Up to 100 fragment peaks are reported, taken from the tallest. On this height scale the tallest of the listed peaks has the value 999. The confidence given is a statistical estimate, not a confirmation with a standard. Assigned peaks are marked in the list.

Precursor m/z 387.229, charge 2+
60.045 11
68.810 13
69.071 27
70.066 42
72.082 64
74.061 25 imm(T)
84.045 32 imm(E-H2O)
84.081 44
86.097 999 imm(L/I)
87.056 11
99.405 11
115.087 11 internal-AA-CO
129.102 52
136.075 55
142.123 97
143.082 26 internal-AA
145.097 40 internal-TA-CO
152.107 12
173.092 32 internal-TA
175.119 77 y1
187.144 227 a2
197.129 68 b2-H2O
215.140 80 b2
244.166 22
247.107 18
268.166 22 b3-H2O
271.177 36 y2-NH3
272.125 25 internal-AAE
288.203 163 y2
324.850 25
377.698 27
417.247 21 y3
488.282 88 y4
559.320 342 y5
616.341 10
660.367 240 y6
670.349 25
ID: ITAAELR, 99%
PTMs: none
Monoisotopic mass: 772.4443 Da
Explained intensity: 82%
Order not fixed by the main ion series: none

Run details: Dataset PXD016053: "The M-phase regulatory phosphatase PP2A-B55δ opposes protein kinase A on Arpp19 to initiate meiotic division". Species sampled: Xenopus laevis. The peptides come from proteins digested with trypsin. Analysis was carried out on Q Exactive Plus.